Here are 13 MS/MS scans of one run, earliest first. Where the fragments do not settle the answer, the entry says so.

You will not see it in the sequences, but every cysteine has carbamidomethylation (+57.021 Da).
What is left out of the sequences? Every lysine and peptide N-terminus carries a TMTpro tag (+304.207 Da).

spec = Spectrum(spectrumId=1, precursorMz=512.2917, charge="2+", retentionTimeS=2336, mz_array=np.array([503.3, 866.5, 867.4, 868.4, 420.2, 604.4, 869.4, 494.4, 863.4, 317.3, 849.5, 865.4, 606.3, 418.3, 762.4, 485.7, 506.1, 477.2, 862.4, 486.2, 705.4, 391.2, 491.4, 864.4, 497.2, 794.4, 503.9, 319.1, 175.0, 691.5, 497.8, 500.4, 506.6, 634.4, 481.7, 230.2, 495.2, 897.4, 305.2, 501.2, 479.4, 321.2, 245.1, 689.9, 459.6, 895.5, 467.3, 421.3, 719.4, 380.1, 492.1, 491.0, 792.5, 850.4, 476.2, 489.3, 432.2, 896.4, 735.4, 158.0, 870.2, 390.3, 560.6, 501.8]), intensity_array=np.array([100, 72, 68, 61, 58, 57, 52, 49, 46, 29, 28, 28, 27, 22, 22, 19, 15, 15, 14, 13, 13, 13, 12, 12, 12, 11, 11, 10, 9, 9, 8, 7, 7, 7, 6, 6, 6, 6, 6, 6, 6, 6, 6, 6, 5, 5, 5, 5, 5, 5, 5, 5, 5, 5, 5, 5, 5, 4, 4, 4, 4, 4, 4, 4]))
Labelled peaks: 175.0 (y1); 319.1 (y3); 491.4 (y5); 606.3 (y6); 418.3 (b1); 634.4 (b3); 705.4 (b4); 792.5 (b5); 849.5 (b6); 503.3 (precursor-H2O^2); 850.4 (b6+i)
Suggested sequence: IDTASGR - 0.55; or DLTSAGR - 0.15; or LDTASGR - 0.15
Observed mass: 1022.569 Da

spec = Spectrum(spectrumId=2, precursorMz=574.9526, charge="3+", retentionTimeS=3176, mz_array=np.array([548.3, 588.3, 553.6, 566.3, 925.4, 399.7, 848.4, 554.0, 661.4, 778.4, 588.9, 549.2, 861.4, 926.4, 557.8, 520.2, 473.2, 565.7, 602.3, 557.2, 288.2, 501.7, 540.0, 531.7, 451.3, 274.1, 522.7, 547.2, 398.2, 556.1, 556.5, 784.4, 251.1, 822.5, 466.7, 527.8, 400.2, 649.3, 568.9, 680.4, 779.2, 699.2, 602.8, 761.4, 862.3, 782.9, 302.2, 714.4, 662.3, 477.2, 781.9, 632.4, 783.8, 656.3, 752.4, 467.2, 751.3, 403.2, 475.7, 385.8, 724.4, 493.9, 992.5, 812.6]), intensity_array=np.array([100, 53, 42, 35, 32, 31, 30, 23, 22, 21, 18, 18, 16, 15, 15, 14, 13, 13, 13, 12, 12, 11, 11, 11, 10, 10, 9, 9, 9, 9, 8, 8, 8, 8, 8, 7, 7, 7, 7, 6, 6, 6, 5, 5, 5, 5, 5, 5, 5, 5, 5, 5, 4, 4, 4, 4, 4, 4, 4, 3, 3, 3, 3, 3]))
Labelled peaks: 520.2 (y4); 649.3 (y5); 778.4 (y6); 925.4 (y7); 531.7 (y8^2); 588.3 (y9^2); 548.3 (b3); 661.4 (b4); 399.7 (b5^2); 473.2 (b6^2); 602.3 (b8^2); 724.4 (b10^2); 522.7 (y8-H2O^2); 549.2 (b3+i); 662.3 (b4+i); 779.2 (y6+i); 926.4 (y7+i)
Suggested sequence: GADLHFEEPM[Oxidation]TR - 0.95
Formula: C68[13C]7H116N18[15N]2O24S
Error: -0.5 ppm
Matched intensity: 45%
Cleavages seen: 7 of 11
Protein match: Monomeric sarcosine oxidase (soxA, A0A291Q364)
Observed mass: 1721.836 Da

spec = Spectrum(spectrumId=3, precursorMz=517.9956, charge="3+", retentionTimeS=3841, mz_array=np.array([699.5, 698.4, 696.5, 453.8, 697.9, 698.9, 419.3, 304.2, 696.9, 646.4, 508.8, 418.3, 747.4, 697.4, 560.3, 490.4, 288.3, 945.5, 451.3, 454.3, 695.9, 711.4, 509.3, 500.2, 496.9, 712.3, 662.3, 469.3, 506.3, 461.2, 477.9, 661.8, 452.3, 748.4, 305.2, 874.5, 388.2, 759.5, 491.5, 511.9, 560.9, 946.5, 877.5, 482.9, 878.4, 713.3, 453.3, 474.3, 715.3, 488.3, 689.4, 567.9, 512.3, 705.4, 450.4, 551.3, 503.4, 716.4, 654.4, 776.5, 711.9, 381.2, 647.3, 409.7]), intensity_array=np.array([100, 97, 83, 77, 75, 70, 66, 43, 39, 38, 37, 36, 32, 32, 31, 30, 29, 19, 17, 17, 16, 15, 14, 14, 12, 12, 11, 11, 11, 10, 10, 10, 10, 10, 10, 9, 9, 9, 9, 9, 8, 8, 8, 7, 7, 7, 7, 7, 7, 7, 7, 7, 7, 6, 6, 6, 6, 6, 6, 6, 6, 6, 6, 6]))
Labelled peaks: 451.3 (y1); 304.2 (y2^2); 453.8 (y5^2); 567.9 (y7^2); 418.3 (b1); 646.4 (b3); 759.5 (b4); 945.5 (b6); 551.3 (b7^2); 705.4 (y3-NH3); 776.5 (y4-NH3); 647.3 (b3+i); 946.5 (b6+i)
Suggested sequence: IVELADRK - 0.65
Observed mass: 1550.965 Da

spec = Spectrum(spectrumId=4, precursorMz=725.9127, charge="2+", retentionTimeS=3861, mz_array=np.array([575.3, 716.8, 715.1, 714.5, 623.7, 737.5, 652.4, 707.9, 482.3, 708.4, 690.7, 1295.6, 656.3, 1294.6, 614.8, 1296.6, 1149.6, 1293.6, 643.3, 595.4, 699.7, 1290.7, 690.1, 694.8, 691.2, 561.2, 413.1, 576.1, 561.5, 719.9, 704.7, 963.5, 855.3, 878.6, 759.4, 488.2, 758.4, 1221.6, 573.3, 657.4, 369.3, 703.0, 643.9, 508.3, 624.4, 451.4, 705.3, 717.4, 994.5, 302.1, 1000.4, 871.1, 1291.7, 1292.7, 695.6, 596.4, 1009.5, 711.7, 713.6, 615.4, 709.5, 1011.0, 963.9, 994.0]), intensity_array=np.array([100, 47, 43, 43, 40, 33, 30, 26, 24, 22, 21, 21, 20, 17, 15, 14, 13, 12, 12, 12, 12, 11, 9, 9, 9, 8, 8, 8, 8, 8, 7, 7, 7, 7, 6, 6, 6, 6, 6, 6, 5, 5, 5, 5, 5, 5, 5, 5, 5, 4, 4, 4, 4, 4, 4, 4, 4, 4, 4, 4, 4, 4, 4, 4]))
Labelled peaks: 302.1 (y3); 488.2 (y4); 714.5 (y6); 737.5 (b1); 963.5 (b3); 1149.6 (b4); 575.3 (b4^2); 623.7 (b5^2); 652.4 (b6^2); 716.8 (precursor-H2O^2)
Suggested sequence: KPEWPGE - 0.60
Observed mass: 1449.811 Da

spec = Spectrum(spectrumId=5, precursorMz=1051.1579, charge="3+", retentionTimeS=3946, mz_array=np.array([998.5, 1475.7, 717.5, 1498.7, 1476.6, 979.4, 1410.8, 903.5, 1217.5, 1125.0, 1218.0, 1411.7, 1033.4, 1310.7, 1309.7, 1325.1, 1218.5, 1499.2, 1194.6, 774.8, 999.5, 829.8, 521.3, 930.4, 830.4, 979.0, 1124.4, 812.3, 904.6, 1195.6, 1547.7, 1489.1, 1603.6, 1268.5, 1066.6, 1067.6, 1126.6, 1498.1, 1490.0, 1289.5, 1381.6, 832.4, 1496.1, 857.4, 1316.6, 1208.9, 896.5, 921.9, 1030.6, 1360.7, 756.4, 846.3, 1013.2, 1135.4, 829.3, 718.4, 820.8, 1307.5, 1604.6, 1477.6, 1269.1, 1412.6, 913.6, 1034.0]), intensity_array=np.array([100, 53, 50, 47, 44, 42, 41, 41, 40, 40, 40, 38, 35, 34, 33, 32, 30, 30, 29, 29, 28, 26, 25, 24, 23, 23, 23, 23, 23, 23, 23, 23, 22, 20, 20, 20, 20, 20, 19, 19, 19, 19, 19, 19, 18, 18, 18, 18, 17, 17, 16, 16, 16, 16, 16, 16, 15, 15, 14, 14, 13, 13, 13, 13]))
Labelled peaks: none made
Suggested sequence: no peptide assigned
Observed mass: 3150.452 Da

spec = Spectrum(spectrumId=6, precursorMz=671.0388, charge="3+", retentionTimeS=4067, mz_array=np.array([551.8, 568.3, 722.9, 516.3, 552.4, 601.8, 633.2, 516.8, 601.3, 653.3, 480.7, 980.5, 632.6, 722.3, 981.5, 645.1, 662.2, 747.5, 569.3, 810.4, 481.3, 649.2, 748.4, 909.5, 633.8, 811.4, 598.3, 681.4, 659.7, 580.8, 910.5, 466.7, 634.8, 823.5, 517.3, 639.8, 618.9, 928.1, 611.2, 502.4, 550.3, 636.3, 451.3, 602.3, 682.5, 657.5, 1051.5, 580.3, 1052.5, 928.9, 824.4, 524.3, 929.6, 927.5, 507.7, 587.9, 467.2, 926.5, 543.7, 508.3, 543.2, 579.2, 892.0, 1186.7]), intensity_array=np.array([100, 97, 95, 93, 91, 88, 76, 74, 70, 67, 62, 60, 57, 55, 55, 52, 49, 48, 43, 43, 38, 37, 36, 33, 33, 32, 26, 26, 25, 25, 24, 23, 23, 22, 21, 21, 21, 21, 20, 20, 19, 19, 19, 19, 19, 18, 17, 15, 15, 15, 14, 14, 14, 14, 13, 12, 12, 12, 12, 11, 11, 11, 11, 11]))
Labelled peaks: 568.3 (y6); 681.4 (y7); 909.5 (y9); 980.5 (y10); 1051.5 (y11); 823.5 (b5); 480.7 (b6^2); 516.3 (b7^2); 551.8 (b8^2); 601.8 (b9^2); 722.3 (b11^2); 550.3 (y6-H2O); 810.4 (y8 or y16^2); 569.3 (y6+i); 824.4 (b5+i); 910.5 (y9+i)
Suggested sequence: SFIGNHAAVELPAPGAR - 0.90
Formula: C84[13C]7H144N24[15N]2O25
Error: -1.3 ppm
Matched intensity: 35%
Cleavages seen: 7 of 16
Protein match: Uncharacterized protein (KY5_2333c, A0A291Q6J4)
Observed mass: 2010.095 Da

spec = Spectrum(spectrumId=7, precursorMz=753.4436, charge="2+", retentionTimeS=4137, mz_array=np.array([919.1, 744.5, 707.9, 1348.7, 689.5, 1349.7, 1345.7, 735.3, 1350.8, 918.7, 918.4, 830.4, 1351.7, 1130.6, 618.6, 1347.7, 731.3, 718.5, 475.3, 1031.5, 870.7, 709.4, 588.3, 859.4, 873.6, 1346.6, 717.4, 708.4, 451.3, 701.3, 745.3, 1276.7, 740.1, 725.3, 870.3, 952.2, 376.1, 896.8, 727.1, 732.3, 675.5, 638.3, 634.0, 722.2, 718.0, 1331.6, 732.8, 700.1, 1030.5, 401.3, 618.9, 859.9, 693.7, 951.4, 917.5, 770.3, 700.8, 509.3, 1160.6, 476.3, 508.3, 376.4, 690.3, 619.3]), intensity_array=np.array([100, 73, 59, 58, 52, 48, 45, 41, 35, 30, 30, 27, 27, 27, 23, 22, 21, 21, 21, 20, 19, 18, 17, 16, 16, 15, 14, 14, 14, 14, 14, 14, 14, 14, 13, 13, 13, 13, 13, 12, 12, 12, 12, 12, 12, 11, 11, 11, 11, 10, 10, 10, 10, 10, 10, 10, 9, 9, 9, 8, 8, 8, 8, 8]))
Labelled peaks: none made
Suggested sequence: unidentified
Observed mass: 1504.873 Da

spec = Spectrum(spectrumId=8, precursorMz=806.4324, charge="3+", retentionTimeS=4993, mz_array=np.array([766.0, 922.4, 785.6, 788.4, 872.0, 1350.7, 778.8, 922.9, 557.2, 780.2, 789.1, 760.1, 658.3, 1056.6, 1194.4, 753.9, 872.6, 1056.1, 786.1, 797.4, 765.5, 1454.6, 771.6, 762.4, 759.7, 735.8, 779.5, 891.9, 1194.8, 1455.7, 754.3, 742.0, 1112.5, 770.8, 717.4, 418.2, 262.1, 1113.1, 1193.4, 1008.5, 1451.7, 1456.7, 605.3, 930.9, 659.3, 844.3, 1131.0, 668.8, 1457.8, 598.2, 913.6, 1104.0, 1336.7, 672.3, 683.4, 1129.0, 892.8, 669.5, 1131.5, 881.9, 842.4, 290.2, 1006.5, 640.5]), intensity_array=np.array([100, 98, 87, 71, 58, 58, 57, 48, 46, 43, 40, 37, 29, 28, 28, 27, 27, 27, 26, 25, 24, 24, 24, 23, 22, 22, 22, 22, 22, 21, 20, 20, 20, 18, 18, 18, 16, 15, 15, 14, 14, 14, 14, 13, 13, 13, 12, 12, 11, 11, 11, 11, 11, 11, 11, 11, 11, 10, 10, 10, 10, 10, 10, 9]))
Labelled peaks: none made
Suggested sequence: no peptide assigned
Observed mass: 2416.275 Da

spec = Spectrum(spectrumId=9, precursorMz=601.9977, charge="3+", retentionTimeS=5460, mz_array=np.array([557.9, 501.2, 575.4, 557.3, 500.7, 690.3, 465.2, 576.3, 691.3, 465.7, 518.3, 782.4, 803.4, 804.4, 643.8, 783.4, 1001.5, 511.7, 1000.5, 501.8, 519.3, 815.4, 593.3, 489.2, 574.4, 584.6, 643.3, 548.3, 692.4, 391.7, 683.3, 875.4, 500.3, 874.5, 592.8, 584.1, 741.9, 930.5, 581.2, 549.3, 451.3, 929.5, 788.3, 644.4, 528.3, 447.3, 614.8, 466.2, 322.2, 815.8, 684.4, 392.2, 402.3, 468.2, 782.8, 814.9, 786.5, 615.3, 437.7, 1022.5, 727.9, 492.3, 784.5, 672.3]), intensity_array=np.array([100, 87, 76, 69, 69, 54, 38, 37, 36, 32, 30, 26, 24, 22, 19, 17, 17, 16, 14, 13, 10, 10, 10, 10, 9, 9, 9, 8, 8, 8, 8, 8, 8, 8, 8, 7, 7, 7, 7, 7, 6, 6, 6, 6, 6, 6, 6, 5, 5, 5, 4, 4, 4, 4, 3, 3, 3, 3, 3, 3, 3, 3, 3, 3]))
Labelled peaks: none made
Suggested sequence: no confident match
Observed mass: 1802.971 Da

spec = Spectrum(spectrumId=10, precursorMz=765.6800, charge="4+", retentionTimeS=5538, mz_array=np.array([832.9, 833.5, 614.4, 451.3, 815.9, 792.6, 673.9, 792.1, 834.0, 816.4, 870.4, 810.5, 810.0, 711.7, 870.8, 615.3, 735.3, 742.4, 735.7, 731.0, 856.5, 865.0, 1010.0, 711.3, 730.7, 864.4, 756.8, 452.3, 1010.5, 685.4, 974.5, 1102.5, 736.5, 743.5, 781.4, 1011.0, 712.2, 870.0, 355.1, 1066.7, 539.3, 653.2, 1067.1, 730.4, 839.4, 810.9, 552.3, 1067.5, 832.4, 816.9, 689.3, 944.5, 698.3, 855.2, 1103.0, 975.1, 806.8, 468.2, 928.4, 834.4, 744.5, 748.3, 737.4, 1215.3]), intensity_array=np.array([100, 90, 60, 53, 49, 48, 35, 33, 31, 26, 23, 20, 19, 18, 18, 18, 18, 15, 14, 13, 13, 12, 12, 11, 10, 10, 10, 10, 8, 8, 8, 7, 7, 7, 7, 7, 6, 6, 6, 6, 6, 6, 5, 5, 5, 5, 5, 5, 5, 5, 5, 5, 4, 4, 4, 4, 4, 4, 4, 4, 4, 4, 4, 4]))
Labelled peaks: none made
Suggested sequence: no peptide assigned
Observed mass: 3058.691 Da

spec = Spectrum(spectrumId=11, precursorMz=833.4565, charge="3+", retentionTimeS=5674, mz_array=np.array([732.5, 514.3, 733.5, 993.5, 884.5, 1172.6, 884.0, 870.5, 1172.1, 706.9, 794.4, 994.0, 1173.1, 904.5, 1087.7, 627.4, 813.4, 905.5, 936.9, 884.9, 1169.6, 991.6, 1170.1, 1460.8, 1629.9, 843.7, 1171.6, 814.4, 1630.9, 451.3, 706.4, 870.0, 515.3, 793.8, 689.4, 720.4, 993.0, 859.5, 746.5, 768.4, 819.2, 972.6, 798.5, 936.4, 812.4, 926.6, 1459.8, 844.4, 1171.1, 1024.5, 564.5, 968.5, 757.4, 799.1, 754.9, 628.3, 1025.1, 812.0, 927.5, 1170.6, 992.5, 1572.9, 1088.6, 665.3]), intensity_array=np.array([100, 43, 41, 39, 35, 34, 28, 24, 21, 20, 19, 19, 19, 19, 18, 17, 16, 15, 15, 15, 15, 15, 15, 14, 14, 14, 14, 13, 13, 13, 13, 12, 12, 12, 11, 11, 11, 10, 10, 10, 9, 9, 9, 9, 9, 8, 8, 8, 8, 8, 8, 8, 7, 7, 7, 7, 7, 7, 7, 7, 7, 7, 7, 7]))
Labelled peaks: 514.3 (y4); 627.4 (y5); 813.4 (y7); 1169.6 (y11); 706.4 (y13^2); 754.9 (y14^2); 720.4 (b4); 904.5 (b6); 991.6 (b7); 1088.6 (b8); 665.3 (b10^2); 794.4 (b13^2); 843.7 (b14^2); 936.9 (b16^2); 993.5 (b17^2); 515.3 (y4+i); 628.3 (y5+i); 992.5 (b7+i)
Suggested sequence: GCVVLASPQLADAVGELPELR - 0.90
Formula: C103[13C]7H185N27[15N]2O34S
Error: -2.3 ppm
Matched intensity: 28%
Cleavages seen: 9 of 20
Protein match: Class I SAM-dependent methyltransferase (KY5_0021, A0A291Q0B4)
Observed mass: 2497.348 Da

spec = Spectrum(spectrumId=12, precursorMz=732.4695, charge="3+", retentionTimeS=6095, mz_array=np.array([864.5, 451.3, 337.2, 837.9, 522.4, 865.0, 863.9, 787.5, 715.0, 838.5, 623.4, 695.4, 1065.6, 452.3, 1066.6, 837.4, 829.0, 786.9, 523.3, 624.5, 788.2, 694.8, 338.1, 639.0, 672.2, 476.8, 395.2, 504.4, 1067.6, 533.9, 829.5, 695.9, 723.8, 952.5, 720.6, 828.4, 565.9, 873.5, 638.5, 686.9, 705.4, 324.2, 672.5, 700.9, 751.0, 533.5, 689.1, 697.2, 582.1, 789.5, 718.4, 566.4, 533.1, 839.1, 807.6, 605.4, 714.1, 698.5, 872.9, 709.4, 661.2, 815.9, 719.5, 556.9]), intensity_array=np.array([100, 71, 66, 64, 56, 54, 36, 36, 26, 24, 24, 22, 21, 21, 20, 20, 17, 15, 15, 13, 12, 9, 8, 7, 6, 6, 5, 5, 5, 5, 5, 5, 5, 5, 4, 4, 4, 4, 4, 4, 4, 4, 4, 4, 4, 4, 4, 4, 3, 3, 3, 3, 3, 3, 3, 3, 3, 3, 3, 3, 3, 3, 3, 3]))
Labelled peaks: 451.3 (y1); 522.4 (y2); 623.4 (y3); 807.6 (y5); 695.4 (b8^2); 787.5 (b10^2); 837.9 (b11^2); 504.4 (y2-H2O); 605.4 (y3-H2O); 863.9 (b12-H2O^2); 829.0 (b11-NH3^2 or b11-H2O^2); 452.3 (y1+i); 523.3 (y2+i)
Suggested sequence: VPDVKGIALATAK - 0.40
Observed mass: 2194.387 Da

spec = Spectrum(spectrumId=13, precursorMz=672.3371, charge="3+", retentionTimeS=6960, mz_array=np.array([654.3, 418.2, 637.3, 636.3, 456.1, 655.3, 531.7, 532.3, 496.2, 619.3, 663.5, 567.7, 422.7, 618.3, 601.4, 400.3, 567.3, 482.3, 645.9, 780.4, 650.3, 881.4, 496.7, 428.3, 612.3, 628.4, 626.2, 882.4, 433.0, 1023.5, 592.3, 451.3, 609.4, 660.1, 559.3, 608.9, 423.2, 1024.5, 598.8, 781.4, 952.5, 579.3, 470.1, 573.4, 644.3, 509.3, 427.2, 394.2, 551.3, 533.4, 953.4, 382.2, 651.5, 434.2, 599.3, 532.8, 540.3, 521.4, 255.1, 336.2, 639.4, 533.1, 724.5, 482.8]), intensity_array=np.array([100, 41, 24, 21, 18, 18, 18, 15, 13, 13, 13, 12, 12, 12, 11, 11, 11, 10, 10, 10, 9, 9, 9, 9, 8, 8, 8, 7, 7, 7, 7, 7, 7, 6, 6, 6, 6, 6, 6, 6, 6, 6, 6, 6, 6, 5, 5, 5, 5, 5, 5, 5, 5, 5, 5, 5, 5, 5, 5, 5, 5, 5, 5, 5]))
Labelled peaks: none made
Suggested sequence: unidentified
Observed mass: 2013.989 Da

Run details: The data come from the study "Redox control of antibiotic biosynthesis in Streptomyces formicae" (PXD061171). Sample: Streptomyces formicae. Sample conditions: material: whole-cell biomass; medium: SFM agar; time: 5 days growth. The protease used was trypsin. Which instrument and fragmentation? Orbitrap Eclipse and CID. Fragment m/z values are accurate only to about 0.5.